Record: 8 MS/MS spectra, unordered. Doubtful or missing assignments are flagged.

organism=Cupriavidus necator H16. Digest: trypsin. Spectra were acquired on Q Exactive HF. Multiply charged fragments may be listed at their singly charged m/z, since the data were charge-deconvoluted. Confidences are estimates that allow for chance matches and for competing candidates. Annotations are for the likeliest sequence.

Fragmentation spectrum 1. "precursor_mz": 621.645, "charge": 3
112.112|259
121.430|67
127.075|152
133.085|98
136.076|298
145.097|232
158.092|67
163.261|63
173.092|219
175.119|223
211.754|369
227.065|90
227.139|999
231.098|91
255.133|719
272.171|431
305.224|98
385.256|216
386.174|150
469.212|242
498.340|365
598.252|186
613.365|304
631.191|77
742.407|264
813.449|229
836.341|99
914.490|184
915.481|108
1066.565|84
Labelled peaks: y1 +R (175.119); y2 +P (272.171); y3 +L (385.256); y4 +I (498.340); y5 +D (613.365); y6 +E (742.407); y7 +A (813.449); y8 +T (914.490); b2 +[Delta:H(2)C(2)]-DL (255.133); b3 +M (386.174); b7 (836.341); y1-17 (158.092); b4-18 (469.212); b5-18 (598.252); a2 (227.139); internal-TA-28 (145.097); internal-TA (173.092); internal-TE (231.098); immonium Y (136.076)
Candidate: [Delta:H(2)C(2)]-DLMTEYGLTAEDILPR
Conf.: highly likely, 90%
Lower-ranked matches: none in contention
Monoisotopic mass: 1861.9132 Da
Cleavages seen: 11 of 15
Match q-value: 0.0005
Protein: H-NS histone family protein (H16_B2256, Q0JYY6)
Order taken from the database: D1-L2, T4-G7

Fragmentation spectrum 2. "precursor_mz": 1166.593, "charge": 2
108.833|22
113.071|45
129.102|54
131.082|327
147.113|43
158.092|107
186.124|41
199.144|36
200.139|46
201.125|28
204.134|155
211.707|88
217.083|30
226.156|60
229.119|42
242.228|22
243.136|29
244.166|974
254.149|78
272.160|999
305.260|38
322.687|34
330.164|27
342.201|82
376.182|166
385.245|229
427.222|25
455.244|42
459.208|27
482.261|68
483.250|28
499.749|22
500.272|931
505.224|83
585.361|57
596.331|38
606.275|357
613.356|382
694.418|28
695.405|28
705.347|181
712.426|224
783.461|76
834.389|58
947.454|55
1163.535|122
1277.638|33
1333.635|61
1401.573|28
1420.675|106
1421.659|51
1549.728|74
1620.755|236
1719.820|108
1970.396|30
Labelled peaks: y1 +K (147.113); y2 +G (204.134); y4 +GD (376.182); y5 +E (505.224); y6 +T (606.275); y7 +V (705.347); y8 +E (834.389); y9 +L (947.454); y11 +SE (1163.535); y13 +GI (1333.635); y14 +S (1420.675); y15 +E (1549.728); y16 +A (1620.755); y17 +V (1719.820); b2 +[Carbamidomethyl]-TL (272.160); b3 +I (385.245); b4 +D (500.272); b5 +L (613.356); b6 +V (712.426); b7 +A (783.461); y1-18 (129.102); y2-18 (186.124); b2-18 (254.149); b4-18 (482.261); b6-18 (694.418); a1 (131.082); a2 (244.166); a5 (585.361); internal-IS (201.125); internal-ES (217.083); internal-ID (229.119); internal-EL (243.136); internal-ISE (330.164); internal-LID (342.201); internal-SELE (459.208)
Candidate: [Carbamidomethyl]-TLIDLVAESGISELEVTEGDGK
Conf.: more likely than not, 70%
Lower-ranked matches: none in contention

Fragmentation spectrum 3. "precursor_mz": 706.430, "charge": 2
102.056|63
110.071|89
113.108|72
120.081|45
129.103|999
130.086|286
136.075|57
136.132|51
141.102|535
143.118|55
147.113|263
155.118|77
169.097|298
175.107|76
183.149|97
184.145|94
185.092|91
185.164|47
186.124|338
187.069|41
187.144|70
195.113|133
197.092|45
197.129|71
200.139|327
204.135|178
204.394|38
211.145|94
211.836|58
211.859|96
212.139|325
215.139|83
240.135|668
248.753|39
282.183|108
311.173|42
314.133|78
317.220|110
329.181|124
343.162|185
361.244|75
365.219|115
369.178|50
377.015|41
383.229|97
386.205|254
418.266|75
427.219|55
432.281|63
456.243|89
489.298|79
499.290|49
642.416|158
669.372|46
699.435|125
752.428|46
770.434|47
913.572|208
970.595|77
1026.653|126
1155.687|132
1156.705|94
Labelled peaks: y1 +K (147.113); y3 +TI (361.244); y4 +A (432.281); y6 +PL (642.416); y9 +GLT (913.572); y10 +L (1026.653); y11 +E (1155.687); b3 +[Carbamidomethyl]-AKE (386.205); b4 +L (499.290); b7 +GLT (770.434); y1-18 (129.103); y1-17 (130.086); b2-17 (240.135); b3-17 (369.178); b7-18 (752.428); internal-PLA (282.183); internal-TPLA (383.229); immonium E (102.056)
Candidate: [Carbamidomethyl]-AKELGLTPLATIK
Conf.: about even, 55%
Lower-ranked matches: AK[Carbamidomethyl]ELGLTPLATIK (less likely, 15%)

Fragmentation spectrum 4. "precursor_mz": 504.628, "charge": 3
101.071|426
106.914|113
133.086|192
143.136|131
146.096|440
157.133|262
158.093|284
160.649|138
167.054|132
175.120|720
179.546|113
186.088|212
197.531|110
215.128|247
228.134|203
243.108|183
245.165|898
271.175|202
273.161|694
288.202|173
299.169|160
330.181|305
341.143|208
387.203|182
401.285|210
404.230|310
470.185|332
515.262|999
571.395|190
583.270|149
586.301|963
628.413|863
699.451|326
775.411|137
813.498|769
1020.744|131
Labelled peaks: y1 +R (175.120); y2 +I (288.202); y3 +I (401.285); y5 +GI (571.395); y6 +G (628.413); y7 +A (699.451); y8 +N (813.498); b2 +[Delta:H(2)C(2)]-VF (273.161); b3 +G (330.181); b4 +G (387.203); b5 +Q (515.262); b6 +A (586.301); y1-17 (158.093); y2-17 (271.175); a2 (245.165); internal-GQ (186.088); internal-IN (228.134); internal-GGQ (243.108); internal-AIN (299.169); immonium Q (101.071)
Candidate: [Delta:H(2)C(2)]-VFGGQAINAGGIIIR
Conf.: highly likely, 90%
Lower-ranked matches: none in contention
Monoisotopic mass: 1510.8620 Da
Cleavages seen: 12 of 14
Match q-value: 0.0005
Protein: Large ribosomal subunit protein bL27 (rpmA, Q0K6P5)
Order taken from the database: V1-F2, G11-I12

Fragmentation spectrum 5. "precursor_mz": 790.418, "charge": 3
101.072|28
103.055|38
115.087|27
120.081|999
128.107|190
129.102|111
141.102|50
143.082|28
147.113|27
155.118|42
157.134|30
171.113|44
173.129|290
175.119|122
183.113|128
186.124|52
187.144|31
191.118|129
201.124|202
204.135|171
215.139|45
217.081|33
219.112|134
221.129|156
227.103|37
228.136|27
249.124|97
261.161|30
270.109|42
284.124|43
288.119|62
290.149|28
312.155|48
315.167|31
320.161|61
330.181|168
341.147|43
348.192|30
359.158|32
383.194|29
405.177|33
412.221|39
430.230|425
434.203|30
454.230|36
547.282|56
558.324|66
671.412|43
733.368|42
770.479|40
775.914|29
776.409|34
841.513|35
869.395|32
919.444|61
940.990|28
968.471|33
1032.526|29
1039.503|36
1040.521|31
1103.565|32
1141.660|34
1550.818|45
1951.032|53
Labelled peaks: y1 +K (147.113); y2 +G (204.135); y4 +PE (430.230); y5 +K (558.324); y6 +L (671.412); y7 +V (770.479); y8 +A (841.513); y10 +DK[Carbamidomethyl] (1141.660); y13 +FDF (1550.818); y13^2 (775.914); y17 (1951.032); b2 +VT (201.124); b3 +F (348.192); y1-18 (129.102); y2-18 (186.124); y3-18 (315.167); y4-18 (412.221); b2-18 (183.113); b3-18 (330.181); b20-17^2 (1103.565); a2 (173.129); internal-AA-28 (115.087); internal-AA (143.082); internal-AV (171.113); internal-TL-28 (187.144); internal-FA-28 (191.118); internal-TL (215.139); internal-DT (217.081); internal-FA (219.112); internal-TF-28 (221.129); internal-PE (227.103); internal-TF (249.124); internal-LF (261.161); internal-ADT-18 (270.109); internal-PEG (284.124); internal-ADT (288.119); internal-FAA (290.149); internal-TFA (320.161); internal-AADT (359.158); internal-FAAD (405.177); immonium F (120.081); y13^2+i (776.409)
Candidate: VTFAADTLFDFDK[Carbamidomethyl]AVLKPEGK
Conf.: about even, 50%
Lower-ranked matches: VTFAADTLFDFD[Carbamidomethyl]KAVLKPEGK (less likely, 20%)

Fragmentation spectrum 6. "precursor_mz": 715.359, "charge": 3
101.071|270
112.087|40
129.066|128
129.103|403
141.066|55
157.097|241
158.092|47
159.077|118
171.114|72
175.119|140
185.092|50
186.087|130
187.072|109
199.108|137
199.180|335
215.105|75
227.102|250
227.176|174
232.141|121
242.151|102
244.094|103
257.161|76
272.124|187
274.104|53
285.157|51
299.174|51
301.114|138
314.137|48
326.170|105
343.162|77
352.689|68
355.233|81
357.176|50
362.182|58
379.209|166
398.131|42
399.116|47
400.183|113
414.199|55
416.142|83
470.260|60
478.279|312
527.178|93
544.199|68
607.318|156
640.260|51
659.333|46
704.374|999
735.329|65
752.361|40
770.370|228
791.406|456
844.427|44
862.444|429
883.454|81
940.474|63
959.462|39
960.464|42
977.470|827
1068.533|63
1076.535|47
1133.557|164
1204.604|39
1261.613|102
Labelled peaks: y1 +R (175.119); y2 +G (232.141); y3 +F (379.209); y4 +V (478.279); y5 +E (607.318); y6 +P (704.374); y6^2 (352.689); y7 +S (791.406); y8 +A (862.444); y9 +D (977.470); y10 +V (1076.535); y11 +G (1133.557); y12 +A (1204.604); y13 +G (1261.613); y19^2 (959.462); b2 +LL (227.176); b3 +Q (355.233); b4 +D (470.260); b7 +N[Deamidated]GQ (770.370); b8 +I (883.454); b9 +G (940.474); b11 +AG (1068.533); y1-17 (158.092); y3-17 (362.182); y8-18 (844.427); b7-18 (752.361); a2 (199.180); internal-GA (129.066); internal-GV-28 (129.103); internal-AS-18 (141.066); internal-GV (157.097); internal-AS (159.077); internal-IG (171.114); internal-SP (185.092); internal-GQ (186.087); internal-DA (187.072); internal-PE-28 (199.108); internal-VD (215.105); internal-PE (227.102); internal-LQ (242.151); internal-QD (244.094); internal-GVD (272.124); internal-DAS (274.104); internal-GAGV (285.157); internal-GQI (299.174); internal-N[Deamidated]GQ (301.114); internal-SPE (314.137); internal-PEV (326.170); internal-AGVD (343.162); internal-LQD (357.176); internal-N[Deamidated]GQI (414.199); internal-QDN[Deamidated]G (416.142); immonium Q (101.071); immonium R-17 (112.087)
Candidate: LLQDN[Deamidated]GQIGAGVDASPEVFGR
Conf.: highly likely, 90%
Lower-ranked matches: LLQDNGQ[Deamidated]IGAGVDASPEVFGR (less likely, 10%)
Monoisotopic mass: 2143.0546 Da
Cleavages seen: 17 of 20
Protein: Large ribosomal subunit protein uL4 (rplD, Q0K620)
Order taken from the database: N5-Q7

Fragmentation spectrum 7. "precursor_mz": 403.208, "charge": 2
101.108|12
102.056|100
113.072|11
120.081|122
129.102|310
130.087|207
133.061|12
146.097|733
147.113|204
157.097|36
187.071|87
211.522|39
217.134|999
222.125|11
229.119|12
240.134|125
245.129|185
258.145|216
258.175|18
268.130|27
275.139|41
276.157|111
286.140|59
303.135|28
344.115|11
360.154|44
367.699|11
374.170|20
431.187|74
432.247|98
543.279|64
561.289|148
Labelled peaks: y1 +K (147.113); y2 +E (276.157); y4 +GV (432.247); y5 +E (561.289); b2 +[Delta:H(2)C(2)]-AF (245.129); b3 +E (374.170); b4 +G (431.187); y1-18 (129.102); y1-17 (130.087); y2-18 (258.145); y5-18 (543.279); a2 (217.134); internal-GV (157.097); internal-EG (187.071); internal-VE (229.119); internal-EGV-18 (268.130); internal-EGV (286.140); immonium K (101.108); immonium E (102.056); immonium F (120.081)
Candidate: [Delta:H(2)C(2)]-AFEGVEK
Conf.: highly likely, 85%
Lower-ranked matches: none in contention
Monoisotopic mass: 804.4018 Da
Cleavages seen: 5 of 6
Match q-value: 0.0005
Protein: Phasin (phaP1, Q0KBV4)
Order taken from the database: A1-F2

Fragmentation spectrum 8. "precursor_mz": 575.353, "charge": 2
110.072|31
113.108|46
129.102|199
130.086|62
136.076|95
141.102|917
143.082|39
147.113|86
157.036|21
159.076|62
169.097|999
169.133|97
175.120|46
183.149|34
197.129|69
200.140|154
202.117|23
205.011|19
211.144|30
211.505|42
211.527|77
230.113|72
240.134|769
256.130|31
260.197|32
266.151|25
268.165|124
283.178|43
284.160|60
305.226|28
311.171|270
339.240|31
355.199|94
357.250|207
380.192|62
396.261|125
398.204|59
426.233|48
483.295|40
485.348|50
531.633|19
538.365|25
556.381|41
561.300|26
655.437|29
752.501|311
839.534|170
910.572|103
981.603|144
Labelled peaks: y1 +K (147.113); y2 +L (260.197); y3 +P (357.250); y4 +K (485.348); y5 +A (556.381); y7 +PV (752.501); y8 +S (839.534); y9 +A (910.572); y10 +A (981.603); b2 +[Delta:H(2)C(2)]-AA (169.097); b3 +A (240.134); b4 +A (311.171); b5 +S (398.204); y1-18 (129.102); y1-17 (130.086); y3-18 (339.240); b5-18 (380.192); a2 (141.102); a4 (283.178); internal-AA (143.082); internal-AS (159.076); internal-PV-28 (169.133); internal-PL-28 (183.149); internal-PV (197.129); internal-AK (200.140); internal-PL (211.144); internal-AAS (230.113); internal-ASP (256.130); internal-SPV-18 (266.151); internal-PVA (268.165); internal-SPV (284.160); internal-ASPV (355.199); internal-PVAK (396.261)
Candidate: [Delta:H(2)C(2)]-AAAASPVAKPLK
Conf.: highly likely, 85%
Lower-ranked matches: none in contention
Monoisotopic mass: 1148.6917 Da
Cleavages seen: 9 of 11
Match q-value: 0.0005
Protein: DNA-binding protein (PHG287, Q7WX55)
Order taken from the database: A1-A2, P6-V7